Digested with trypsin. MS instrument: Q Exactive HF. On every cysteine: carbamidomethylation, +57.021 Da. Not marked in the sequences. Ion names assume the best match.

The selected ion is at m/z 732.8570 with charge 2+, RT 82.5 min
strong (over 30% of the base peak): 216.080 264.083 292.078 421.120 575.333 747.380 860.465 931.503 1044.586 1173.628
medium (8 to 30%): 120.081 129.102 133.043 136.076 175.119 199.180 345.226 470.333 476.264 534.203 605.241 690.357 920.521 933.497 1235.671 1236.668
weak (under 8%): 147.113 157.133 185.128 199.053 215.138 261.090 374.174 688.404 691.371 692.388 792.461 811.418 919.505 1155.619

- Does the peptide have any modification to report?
  Modifications to report: none.

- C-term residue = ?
  Arginine, symbol R.

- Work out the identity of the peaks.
  m/z 133.04: a1
m/z 157.13: int. LA-CO
m/z 175.12: y1
m/z 185.13: int. LA
m/z 261.09: int. ME
m/z 264.08: a2
m/z 292.08: b2
m/z 345.23: y3
m/z 374.17: int. MEL
m/z 421.12: b3
m/z 476.26: y4
m/z 534.20: b4
m/z 575.33: y5
m/z 605.24: b5
m/z 690.36: y6
m/z 747.38: y7
m/z 860.47: y8
m/z 931.50: y9
m/z 1044.59: y10
m/z 1155.62: y11-H2O
m/z 1173.63: y11

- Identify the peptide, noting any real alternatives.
  CMELALGDVMGIR [99%]